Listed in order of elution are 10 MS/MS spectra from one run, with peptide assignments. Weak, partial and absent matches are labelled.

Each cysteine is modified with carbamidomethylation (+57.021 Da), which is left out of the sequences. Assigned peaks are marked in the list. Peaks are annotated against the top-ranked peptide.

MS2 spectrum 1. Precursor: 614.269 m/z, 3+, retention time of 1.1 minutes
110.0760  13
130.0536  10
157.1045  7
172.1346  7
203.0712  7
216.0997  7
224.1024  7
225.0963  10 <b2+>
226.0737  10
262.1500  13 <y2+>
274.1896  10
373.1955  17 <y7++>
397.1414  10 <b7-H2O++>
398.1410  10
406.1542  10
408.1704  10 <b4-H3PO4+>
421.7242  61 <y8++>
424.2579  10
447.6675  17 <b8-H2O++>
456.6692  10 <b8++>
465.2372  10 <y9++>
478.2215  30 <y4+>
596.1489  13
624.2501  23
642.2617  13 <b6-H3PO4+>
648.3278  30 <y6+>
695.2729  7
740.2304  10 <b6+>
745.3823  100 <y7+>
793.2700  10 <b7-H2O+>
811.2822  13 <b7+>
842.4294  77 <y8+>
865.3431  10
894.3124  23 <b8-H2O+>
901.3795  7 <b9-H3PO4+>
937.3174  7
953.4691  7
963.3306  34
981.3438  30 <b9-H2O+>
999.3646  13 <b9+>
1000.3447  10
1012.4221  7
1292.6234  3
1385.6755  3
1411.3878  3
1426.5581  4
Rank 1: HSNS(ph)FSATSPPGLSESR - favoured / HSNSFS(ph)ATSPPGLSESR - outside chance / HS(ph)NSFSATSPPGLSESR - outside chance
Precursor neutral mass: 1839.785 Da

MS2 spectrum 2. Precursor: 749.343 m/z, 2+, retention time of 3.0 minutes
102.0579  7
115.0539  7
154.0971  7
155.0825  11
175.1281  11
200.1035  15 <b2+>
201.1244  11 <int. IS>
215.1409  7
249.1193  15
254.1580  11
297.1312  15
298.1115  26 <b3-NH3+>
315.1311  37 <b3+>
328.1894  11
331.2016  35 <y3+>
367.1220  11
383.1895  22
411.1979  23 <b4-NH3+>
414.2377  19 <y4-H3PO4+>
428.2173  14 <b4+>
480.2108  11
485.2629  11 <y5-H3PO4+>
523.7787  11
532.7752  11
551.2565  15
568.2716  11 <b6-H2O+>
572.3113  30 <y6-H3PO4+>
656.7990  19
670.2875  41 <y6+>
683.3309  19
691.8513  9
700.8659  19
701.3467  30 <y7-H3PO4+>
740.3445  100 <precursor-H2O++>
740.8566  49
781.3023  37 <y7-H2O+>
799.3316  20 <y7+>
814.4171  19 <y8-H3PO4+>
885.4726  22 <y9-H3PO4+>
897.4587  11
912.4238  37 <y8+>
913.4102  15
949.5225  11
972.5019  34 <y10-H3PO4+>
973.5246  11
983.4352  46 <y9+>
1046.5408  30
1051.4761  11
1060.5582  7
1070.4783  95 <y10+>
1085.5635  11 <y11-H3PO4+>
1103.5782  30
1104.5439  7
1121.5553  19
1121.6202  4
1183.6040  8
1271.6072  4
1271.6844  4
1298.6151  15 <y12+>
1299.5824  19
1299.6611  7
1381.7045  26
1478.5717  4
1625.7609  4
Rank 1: QADISALESAT(ph)PSK - probable
Formula: C59H101N16O27P
Bonds covered: 8 of 13
Precursor neutral mass: 1496.671 Da
Order not fixed by the main ion series: Q1-A2, S9-T11, P12-K14

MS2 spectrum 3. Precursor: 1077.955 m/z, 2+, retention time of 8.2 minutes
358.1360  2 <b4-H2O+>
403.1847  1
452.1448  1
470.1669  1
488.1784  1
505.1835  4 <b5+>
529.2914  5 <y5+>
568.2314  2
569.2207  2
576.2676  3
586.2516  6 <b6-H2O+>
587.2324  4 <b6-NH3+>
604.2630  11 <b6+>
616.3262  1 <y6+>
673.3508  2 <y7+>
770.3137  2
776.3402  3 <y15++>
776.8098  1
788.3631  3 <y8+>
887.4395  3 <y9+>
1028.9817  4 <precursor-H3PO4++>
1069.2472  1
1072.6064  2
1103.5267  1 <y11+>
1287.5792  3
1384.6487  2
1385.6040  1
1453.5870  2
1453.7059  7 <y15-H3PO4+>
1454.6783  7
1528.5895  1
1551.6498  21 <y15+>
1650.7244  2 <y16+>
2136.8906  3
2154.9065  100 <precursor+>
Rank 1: SNSSEVPS(ph)PSTDVDGSPGLDK - probable
Formula: C84H136N23O41P
Bonds covered: 8 of 20
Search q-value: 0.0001
Precursor neutral mass: 2153.895 Da
Order not fixed by the main ion series: S1-E5, P7-S10, T11-D12, P17-K21

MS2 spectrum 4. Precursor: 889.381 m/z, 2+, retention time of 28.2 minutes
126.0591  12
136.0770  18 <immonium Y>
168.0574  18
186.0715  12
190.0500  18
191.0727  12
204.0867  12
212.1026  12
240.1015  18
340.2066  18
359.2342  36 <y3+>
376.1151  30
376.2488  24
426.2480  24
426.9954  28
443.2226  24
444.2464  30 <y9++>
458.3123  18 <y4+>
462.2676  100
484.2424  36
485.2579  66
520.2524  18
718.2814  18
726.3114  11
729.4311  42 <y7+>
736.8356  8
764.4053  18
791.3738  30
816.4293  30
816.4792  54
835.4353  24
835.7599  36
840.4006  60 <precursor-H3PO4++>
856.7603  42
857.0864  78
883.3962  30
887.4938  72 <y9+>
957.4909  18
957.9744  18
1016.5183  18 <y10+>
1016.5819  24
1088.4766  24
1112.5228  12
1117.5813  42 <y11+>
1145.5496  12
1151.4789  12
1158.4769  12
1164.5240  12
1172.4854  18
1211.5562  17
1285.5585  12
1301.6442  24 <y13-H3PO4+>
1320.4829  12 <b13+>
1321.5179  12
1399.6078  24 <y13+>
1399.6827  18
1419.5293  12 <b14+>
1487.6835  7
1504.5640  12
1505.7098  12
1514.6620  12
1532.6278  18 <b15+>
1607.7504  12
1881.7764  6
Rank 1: GASYS(ph)DTEASEAAVIAR - probable
Formula: C70H113N20O32P
Bonds covered: 8 of 16
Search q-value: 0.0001
Precursor neutral mass: 1776.747 Da
Order not fixed by the main ion series: G1-Y4, S5-D6, A9-S10, E11-A13, A16-R17

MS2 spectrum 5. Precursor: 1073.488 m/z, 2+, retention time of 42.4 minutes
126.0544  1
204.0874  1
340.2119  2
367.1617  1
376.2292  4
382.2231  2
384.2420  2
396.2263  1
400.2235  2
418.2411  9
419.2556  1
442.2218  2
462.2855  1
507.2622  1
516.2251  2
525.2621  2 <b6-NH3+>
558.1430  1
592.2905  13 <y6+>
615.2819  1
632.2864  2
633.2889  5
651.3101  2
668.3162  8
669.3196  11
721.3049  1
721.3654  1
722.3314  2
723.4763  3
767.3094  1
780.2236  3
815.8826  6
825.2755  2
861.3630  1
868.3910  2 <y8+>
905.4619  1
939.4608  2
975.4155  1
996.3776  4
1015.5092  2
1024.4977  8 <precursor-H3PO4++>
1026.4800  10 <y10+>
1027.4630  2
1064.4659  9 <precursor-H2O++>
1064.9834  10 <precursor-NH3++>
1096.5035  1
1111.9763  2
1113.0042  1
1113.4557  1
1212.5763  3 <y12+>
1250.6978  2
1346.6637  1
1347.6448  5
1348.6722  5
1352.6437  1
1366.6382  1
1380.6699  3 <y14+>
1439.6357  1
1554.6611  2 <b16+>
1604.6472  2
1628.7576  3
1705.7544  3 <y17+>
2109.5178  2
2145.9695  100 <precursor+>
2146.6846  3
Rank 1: QAAGLTGS(ph)PASVSAFEPSSSSK - probable / QAAGLT(ph)GSPASVSAFEPSSSSK - outside chance
Formula: C87H141N24O37P
Bonds covered: 6 of 21
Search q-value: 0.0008
Precursor neutral mass: 2144.961 Da
Order not fixed by the main ion series: Q1-L5, T6-S8, P9-A10, S11-V12, S13-A14, F15-E16, P17-K22

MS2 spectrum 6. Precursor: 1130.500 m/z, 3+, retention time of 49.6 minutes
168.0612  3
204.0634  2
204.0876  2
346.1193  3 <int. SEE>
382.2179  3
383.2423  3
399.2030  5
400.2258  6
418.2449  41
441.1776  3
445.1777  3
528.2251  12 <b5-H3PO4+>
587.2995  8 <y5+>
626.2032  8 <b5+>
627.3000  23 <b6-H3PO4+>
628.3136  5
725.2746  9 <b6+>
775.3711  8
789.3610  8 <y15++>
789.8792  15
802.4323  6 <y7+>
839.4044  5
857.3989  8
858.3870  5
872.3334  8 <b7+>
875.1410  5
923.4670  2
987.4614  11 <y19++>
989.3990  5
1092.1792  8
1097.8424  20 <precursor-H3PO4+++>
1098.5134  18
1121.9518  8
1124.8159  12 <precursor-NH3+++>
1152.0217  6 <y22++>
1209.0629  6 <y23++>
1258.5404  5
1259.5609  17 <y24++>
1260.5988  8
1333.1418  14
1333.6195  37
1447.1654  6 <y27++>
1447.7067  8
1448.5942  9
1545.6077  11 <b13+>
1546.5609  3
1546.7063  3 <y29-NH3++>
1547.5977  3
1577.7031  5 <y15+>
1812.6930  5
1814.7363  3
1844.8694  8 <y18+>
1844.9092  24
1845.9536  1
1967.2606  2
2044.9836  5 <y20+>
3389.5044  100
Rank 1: S(ph)LSEEVFTNEEAEPAVGTENASTDSKPDEVK - uncertain / SLS(ph)EEVFTNEEAEPAVGTENASTDSKPDEVK - outside chance
Precursor neutral mass: 3388.478 Da

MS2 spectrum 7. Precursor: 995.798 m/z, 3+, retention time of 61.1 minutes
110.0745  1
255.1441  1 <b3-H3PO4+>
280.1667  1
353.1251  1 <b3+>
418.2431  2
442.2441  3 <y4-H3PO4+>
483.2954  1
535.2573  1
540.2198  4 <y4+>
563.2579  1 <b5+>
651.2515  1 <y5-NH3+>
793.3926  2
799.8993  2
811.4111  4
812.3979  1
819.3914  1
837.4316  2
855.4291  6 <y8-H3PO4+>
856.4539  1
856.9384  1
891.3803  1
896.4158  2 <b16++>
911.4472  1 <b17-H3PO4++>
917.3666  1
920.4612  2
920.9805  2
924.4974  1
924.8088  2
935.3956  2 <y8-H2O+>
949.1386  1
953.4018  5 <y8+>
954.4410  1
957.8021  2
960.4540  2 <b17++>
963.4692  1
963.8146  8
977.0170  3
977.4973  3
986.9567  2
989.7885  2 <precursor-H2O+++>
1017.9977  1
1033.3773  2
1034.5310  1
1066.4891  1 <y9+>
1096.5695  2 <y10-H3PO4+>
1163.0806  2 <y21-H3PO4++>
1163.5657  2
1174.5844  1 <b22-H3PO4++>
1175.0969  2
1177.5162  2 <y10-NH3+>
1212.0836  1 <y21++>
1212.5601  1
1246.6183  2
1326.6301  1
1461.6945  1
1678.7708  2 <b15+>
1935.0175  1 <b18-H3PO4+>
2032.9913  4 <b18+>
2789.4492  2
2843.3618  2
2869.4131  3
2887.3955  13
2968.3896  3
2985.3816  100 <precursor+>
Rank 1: KGS(ph)PLPSSYTLDSQHIQIPTSQPTS(ph)R - favoured / KGS(ph)PLPSSYTLDSQHIQIPTSQPT(ph)SR - outside chance
Precursor neutral mass: 2984.372 Da

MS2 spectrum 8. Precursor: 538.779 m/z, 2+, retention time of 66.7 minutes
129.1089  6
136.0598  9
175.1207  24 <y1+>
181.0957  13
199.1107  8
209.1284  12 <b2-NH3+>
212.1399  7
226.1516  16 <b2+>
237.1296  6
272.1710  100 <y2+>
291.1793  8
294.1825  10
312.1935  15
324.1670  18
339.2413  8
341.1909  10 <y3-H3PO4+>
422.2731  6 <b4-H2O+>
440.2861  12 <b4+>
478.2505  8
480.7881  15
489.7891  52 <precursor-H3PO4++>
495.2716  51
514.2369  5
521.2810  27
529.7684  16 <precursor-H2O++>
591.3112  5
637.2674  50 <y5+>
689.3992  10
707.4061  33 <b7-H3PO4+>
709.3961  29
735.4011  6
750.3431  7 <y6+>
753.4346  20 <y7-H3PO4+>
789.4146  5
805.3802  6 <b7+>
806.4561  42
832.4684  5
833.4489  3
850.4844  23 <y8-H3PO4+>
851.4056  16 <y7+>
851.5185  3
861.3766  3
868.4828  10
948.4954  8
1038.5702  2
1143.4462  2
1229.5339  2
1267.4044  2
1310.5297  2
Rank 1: KPTIPTS(ph)PR - secure
Formula: C44H78N13O16P
Bonds covered: 5 of 8
Precursor neutral mass: 1075.543 Da
Order not fixed by the main ion series: K1-P2, P5-S7

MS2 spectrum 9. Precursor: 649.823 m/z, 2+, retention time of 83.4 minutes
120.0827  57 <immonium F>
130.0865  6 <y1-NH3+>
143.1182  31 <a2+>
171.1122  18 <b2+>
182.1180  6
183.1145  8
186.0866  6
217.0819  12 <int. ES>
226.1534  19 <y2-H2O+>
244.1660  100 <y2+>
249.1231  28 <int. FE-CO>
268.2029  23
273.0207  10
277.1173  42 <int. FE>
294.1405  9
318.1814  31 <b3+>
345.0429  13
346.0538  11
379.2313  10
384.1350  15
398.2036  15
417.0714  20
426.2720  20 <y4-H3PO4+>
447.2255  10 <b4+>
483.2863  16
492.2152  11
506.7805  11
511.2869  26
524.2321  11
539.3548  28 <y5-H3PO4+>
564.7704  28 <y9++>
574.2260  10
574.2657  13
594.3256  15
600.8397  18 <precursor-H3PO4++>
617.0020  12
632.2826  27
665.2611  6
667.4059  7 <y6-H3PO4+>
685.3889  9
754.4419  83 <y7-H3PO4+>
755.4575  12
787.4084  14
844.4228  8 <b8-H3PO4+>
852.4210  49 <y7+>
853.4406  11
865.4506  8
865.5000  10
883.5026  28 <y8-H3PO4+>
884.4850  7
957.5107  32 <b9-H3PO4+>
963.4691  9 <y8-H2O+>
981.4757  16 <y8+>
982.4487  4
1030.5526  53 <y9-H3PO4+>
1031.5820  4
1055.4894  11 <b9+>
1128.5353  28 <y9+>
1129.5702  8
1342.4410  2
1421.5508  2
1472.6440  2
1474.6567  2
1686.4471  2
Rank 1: GIFESQLS(ph)IPK - secure
Formula: C56H92N13O20P
Bonds covered: 4 of 10
Precursor neutral mass: 1297.631 Da
Order not fixed by the main ion series: G1-I2, S5-I9, P10-K11

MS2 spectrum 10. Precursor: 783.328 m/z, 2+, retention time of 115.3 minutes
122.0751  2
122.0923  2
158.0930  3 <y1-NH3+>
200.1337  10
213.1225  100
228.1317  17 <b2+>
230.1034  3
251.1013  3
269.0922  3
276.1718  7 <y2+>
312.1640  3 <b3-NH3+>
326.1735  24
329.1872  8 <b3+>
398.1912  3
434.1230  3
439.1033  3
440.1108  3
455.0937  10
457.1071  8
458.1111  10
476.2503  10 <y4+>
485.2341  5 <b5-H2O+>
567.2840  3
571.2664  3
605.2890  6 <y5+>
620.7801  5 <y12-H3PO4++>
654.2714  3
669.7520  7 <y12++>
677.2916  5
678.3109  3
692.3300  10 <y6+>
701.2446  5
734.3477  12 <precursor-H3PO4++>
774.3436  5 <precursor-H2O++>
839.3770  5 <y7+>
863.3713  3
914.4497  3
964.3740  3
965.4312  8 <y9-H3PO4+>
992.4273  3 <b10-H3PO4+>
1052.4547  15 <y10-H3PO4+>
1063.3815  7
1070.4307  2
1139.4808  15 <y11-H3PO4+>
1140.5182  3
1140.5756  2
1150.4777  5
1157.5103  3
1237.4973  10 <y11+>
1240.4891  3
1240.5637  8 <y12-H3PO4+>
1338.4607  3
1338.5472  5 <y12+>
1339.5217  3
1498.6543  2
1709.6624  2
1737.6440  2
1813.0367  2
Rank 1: NLTSSGS(ph)FSEAETR - uncertain / NLTSS(ph)GSFSEAETR - outside chance / NLTS(ph)SGSFSEAETR - outside chance
Precursor neutral mass: 1564.641 Da

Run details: The sample: organism: Physcomitrella patens. Digest: trypsin. Data acquired on TripleTOF 5600.